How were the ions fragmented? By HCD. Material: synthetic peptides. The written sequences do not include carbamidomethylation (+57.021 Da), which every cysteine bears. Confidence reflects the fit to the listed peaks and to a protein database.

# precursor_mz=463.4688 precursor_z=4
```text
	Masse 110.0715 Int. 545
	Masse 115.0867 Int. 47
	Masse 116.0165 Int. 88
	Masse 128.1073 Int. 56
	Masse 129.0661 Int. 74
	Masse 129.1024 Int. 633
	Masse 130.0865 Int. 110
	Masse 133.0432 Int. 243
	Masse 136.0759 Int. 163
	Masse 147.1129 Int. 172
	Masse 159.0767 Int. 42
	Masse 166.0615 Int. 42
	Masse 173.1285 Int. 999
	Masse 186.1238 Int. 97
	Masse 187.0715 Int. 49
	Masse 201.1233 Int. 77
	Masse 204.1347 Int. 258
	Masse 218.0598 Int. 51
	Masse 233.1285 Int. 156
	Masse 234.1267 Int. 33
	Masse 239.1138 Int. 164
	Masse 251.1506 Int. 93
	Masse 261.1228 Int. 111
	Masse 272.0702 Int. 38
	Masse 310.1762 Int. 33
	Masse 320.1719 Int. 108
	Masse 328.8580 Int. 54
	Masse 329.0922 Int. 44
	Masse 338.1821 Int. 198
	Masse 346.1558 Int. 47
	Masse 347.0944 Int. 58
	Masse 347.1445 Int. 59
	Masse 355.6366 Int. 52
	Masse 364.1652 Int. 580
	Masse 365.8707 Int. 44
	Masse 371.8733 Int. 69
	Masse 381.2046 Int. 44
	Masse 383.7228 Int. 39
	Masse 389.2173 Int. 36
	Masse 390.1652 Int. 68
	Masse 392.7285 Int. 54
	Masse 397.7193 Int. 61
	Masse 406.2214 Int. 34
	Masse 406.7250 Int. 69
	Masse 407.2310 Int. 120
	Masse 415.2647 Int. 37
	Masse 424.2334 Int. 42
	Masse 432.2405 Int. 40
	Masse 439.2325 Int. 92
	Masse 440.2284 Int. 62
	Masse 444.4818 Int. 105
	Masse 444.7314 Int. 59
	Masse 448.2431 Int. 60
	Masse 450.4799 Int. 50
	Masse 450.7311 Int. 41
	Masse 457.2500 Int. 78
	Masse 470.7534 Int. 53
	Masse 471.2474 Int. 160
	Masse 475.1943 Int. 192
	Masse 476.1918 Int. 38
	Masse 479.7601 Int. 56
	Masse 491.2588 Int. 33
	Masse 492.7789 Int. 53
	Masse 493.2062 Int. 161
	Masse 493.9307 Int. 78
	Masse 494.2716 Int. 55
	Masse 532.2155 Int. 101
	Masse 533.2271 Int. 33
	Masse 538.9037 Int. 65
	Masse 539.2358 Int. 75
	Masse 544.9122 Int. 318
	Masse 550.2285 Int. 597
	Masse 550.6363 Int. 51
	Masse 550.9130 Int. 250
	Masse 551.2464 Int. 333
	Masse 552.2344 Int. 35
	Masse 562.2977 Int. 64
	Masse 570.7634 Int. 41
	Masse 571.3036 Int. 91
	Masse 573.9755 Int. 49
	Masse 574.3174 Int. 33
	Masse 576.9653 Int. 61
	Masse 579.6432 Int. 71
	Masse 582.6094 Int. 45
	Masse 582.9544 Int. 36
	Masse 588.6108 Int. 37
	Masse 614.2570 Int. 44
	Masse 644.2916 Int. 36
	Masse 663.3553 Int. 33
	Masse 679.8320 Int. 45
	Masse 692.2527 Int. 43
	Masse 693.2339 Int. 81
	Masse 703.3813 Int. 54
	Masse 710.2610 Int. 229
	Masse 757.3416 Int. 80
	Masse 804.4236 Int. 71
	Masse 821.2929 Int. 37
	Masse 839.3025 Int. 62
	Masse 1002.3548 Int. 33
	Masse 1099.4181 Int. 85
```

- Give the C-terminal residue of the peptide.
  Lysine, i.e. K.

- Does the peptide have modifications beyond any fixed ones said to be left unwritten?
  Negative.

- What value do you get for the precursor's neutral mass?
  Neutral mass: 1849.846 Da; formula: (m/z − 1.00728) × 4.

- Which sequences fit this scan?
  SIHTGKKPYECGECGK, 99%

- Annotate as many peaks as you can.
  173.1285: a2+
129.1024: y1-H2O+
550.2285: y5+
364.1652: y3+
110.0715: immonium H
551.2464: y14+++ iso1
204.1347: y2+
550.9130: y14+++
133.0432: immonium C(cam)
710.2610: y6+
338.1821: b3+
475.1943: y4-H2O+
147.1129: y1+
239.1138: internal HT
136.0759: immonium Y
493.2062: y4+
233.1285: internal PY-CO
261.1228: internal PY
130.0865: y1-NH3+
320.1719: b3-H2O+
532.2155: y5-H2O+
186.1238: y2-H2O+
251.1506: internal IH
439.2325: b4+
571.3036: b10++
1099.4181: y9+
693.2339: y6-NH3+
757.3416: y13++
201.1233: b2+
390.1652: internal PYE
562.2977: b10-H2O++
839.3025: y7+
355.6366: y6++
218.0598: internal CG
187.0715: internal GE
346.1558: y3-H2O+
679.8320: b12++
381.2046: b10+++
614.2570: y10++
692.2527: y6-H2O+
159.0767: internal TG
424.2334: internal HTGK
821.2929: y7-H2O+
415.2647: internal TGKK
588.6108: y15+++
389.2173: internal KPY

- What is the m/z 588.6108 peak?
  The m/z 588.6108 peak is y15+++, meaning the last 15 residues (IHTGKKPYECGECGK), charge 3+.